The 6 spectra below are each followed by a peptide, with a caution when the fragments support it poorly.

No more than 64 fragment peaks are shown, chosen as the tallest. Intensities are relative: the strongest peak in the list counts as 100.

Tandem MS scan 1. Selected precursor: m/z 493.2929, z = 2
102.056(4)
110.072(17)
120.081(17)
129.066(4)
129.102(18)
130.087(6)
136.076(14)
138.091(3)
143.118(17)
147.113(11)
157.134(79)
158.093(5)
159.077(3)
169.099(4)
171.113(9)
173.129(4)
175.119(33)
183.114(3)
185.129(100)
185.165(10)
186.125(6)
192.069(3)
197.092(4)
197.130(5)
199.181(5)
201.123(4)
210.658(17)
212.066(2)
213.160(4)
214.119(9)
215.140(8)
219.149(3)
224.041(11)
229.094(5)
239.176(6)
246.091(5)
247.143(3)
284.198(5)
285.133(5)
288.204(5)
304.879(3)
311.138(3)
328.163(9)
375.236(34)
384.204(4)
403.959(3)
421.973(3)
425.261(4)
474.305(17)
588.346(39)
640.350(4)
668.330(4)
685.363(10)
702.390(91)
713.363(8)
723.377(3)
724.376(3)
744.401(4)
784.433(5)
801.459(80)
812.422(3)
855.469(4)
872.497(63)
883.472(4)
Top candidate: IAVNNVSLR [99%]
Intensity explained: 72%
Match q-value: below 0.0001
Taxon: Bacillus subtilis
Interpreted peaks:
102.056(4) unassigned
110.072(17) unassigned
120.081(17) unassigned
129.066(4) unassigned
129.102(18) unassigned
130.087(6) unassigned
136.076(14) unassigned
138.091(3) unassigned
143.118(17) int AV-CO
147.113(11) unassigned
157.134(79) a2
158.093(5) y1-NH3
159.077(3) unassigned
169.099(4) unassigned
171.113(9) int AV
173.129(4) int SL-CO
175.119(33) y1
183.114(3) int SL-H2O
185.129(100) b2
185.165(10) unassigned
186.125(6) int VN-CO
192.069(3) unassigned
197.092(4) unassigned
197.130(5) unassigned
199.181(5) unassigned
201.123(4) int SL
210.658(17) unassigned
212.066(2) unassigned
213.160(4) unassigned
214.119(9) int VN
215.140(8) unassigned
219.149(3) unassigned
224.041(11) unassigned
229.094(5) int NN
239.176(6) unassigned
246.091(5) unassigned
247.143(3) unassigned
284.198(5) b3
285.133(5) unassigned
288.204(5) y2
304.879(3) unassigned
311.138(3) unassigned
328.163(9) int VNN
375.236(34) y3
384.204(4) unassigned
403.959(3) unassigned
421.973(3) unassigned
425.261(4) unassigned
474.305(17) y4
588.346(39) y5
640.350(4) unassigned
668.330(4) unassigned
685.363(10) y6-NH3
702.390(91) y6
713.363(8) unassigned
723.377(3) unassigned
724.376(3) unassigned
744.401(4) unassigned
784.433(5) y7-NH3
801.459(80) y7
812.422(3) unassigned
855.469(4) y8-NH3
872.497(63) y8
883.472(4) unassigned

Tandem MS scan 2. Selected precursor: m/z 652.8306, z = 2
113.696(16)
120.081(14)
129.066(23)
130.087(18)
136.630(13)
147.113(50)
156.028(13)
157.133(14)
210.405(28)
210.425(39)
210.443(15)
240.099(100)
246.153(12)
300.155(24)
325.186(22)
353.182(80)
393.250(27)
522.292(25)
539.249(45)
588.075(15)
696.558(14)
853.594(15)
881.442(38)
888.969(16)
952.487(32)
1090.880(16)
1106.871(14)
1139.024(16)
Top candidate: [Gln->pyro-Glu]-QQLADMIEFVK [99%]
Intensity explained: 63%
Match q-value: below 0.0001
Taxon: Bacillus subtilis
Interpreted peaks:
113.696(16) unassigned
120.081(14) F immonium
129.066(23) unassigned
130.087(18) y1-NH3
136.630(13) unassigned
147.113(50) y1
156.028(13) unassigned
157.133(14) unassigned
210.405(28) unassigned
210.425(39) unassigned
210.443(15) unassigned
240.099(100) b2
246.153(12) unassigned
300.155(24) int LAD
325.186(22) a3
353.182(80) b3
393.250(27) y3
522.292(25) y4
539.249(45) b5
588.075(15) unassigned
696.558(14) unassigned
853.594(15) unassigned
881.442(38) y7
888.969(16) unassigned
952.487(32) y8
1090.880(16) unassigned
1106.871(14) unassigned
1139.024(16) unassigned

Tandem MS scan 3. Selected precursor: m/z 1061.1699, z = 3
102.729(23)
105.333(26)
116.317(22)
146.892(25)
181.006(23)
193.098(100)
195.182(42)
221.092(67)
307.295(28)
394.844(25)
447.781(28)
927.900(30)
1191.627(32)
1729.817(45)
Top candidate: GYASPYM[Oxidation]VTDSDKM[Oxidation]EAVLDNPYILITDK [60%]
Interpreted peaks:
102.729(23) unassigned
105.333(26) unassigned
116.317(22) unassigned
146.892(25) unassigned
181.006(23) unassigned
193.098(100) a2
195.182(42) unassigned
221.092(67) b2
307.295(28) unassigned
394.844(25) unassigned
447.781(28) unassigned
927.900(30) unassigned
1191.627(32) y10
1729.817(45) unassigned

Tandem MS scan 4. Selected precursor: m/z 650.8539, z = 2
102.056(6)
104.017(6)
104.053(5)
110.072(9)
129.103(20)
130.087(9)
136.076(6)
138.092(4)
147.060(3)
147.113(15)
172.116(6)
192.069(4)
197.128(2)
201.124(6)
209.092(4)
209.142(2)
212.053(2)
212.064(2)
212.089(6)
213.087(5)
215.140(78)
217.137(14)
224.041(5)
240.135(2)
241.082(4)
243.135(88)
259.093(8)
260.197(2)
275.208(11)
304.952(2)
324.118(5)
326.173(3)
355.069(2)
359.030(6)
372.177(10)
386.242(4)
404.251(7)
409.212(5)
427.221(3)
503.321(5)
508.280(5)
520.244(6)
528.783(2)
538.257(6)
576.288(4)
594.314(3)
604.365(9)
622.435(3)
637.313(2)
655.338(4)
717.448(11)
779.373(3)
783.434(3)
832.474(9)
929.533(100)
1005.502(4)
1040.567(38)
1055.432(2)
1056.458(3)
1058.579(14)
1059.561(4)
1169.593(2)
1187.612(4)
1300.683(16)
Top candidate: LEEPDLTVEKK [99%]
Intensity explained: 73%
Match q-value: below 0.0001
Taxon: Bacillus subtilis
Interpreted peaks:
102.056(6) E immonium
104.017(6) unassigned
104.053(5) unassigned
110.072(9) unassigned
129.103(20) y1-H2O
130.087(9) y1-NH3
136.076(6) unassigned
138.092(4) unassigned
147.060(3) unassigned
147.113(15) y1
172.116(6) unassigned
192.069(4) unassigned
197.128(2) unassigned
201.124(6) int TV
209.092(4) unassigned
209.142(2) unassigned
212.053(2) unassigned
212.064(2) unassigned
212.089(6) unassigned
213.087(5) int PD
215.140(78) a2
217.137(14) unassigned
224.041(5) unassigned
240.135(2) unassigned
241.082(4) int EE-H2O
243.135(88) b2
259.093(8) int EE
260.197(2) unassigned
275.208(11) y2
304.952(2) unassigned
324.118(5) unassigned
326.173(3) int PDL
355.069(2) unassigned
359.030(6) unassigned
372.177(10) b3
386.242(4) y3-H2O
404.251(7) y3
409.212(5) unassigned
427.221(3) int PDLT
503.321(5) y4
508.280(5) unassigned
520.244(6) unassigned
528.783(2) unassigned
538.257(6) unassigned
576.288(4) unassigned
594.314(3) y10²⁺
604.365(9) y5
622.435(3) unassigned
637.313(2) unassigned
655.338(4) unassigned
717.448(11) y6
779.373(3) unassigned
783.434(3) unassigned
832.474(9) y7
929.533(100) y8
1005.502(4) unassigned
1040.567(38) y9-H2O
1055.432(2) unassigned
1056.458(3) unassigned
1058.579(14) y9
1059.561(4) unassigned
1169.593(2) y10-H2O
1187.612(4) y10
1300.683(16) unassigned

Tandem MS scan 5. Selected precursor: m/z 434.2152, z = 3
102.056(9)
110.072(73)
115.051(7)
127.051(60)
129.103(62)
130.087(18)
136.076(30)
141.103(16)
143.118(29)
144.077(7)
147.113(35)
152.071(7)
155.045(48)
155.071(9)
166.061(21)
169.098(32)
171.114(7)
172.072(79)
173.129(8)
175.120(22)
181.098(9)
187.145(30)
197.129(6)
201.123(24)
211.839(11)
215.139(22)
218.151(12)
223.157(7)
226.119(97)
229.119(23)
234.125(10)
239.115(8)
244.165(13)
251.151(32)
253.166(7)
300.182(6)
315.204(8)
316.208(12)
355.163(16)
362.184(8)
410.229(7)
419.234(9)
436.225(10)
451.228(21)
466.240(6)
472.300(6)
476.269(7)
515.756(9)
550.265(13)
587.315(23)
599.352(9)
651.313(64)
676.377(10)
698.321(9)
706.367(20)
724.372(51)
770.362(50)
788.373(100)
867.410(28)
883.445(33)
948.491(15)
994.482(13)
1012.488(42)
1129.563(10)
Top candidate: GNVEIHTNAM[Oxidation]AK [99%]
Intensity explained: 58%
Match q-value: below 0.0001
Taxon: Bacillus subtilis
Interpreted peaks:
102.056(9) E immonium
110.072(73) H immonium
115.051(7) unassigned
127.051(60) unassigned
129.103(62) y1-H2O
130.087(18) y1-NH3
136.076(30) unassigned
141.103(16) unassigned
143.118(29) unassigned
144.077(7) a2
147.113(35) y1
152.071(7) unassigned
155.045(48) b2-NH3
155.071(9) unassigned
166.061(21) unassigned
169.098(32) unassigned
171.114(7) unassigned
172.072(79) b2
173.129(8) unassigned
175.120(22) unassigned
181.098(9) unassigned
187.145(30) unassigned
197.129(6) unassigned
201.123(24) y2-NH3
211.839(11) unassigned
215.139(22) unassigned
218.151(12) y2
223.157(7) int IH-CO
226.119(97) unassigned
229.119(23) int VE
234.125(10) unassigned
239.115(8) int HT
244.165(13) unassigned
251.151(32) int IH
253.166(7) unassigned
300.182(6) unassigned
315.204(8) unassigned
316.208(12) unassigned
355.163(16) unassigned
362.184(8) unassigned
410.229(7) unassigned
419.234(9) y8-CH4SO²⁺
436.225(10) y4
451.228(21) y8²⁺
466.240(6) int IHTN
472.300(6) unassigned
476.269(7) unassigned
515.756(9) y9²⁺
550.265(13) y5
587.315(23) y6-CH4SO
599.352(9) unassigned
651.313(64) y6
676.377(10) unassigned
698.321(9) unassigned
706.367(20) unassigned
724.372(51) y7-CH4SO
770.362(50) y7-H2O
788.373(100) y7
867.410(28) unassigned
883.445(33) y8-H2O
948.491(15) unassigned
994.482(13) unassigned
1012.488(42) y9-H2O
1129.563(10) y10

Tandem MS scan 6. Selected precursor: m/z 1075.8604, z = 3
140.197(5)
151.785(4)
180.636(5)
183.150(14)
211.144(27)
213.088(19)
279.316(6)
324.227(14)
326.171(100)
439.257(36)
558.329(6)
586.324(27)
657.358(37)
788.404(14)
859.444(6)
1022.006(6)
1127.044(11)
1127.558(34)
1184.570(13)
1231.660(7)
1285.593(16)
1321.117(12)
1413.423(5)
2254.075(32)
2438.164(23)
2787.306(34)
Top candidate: DPIIFAMANPNPEIMPEDAREAGASVVGTGR [90%]
Intensity explained: 74%
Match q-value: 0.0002
Taxon: Bacillus subtilis
Interpreted peaks:
140.197(5) unassigned
151.785(4) unassigned
180.636(5) unassigned
183.150(14) int PI-CO
211.144(27) int PI
213.088(19) b2
279.316(6) unassigned
324.227(14) int PII
326.171(100) b3
439.257(36) b4
558.329(6) a5
586.324(27) b5
657.358(37) b6
788.404(14) b7
859.444(6) b8
1022.006(6) unassigned
1127.044(11) y22²⁺
1127.558(34) unassigned
1184.570(13) b11
1231.660(7) unassigned
1285.593(16) unassigned
1321.117(12) unassigned
1413.423(5) unassigned
2254.075(32) unassigned
2438.164(23) y24
2787.306(34) y27

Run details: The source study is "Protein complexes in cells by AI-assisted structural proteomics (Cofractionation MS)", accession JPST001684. Sample species: Bacillus subtilis subsp. subtilis str. 168. Digestion protease: trypsin. Source instrument: Q Exactive.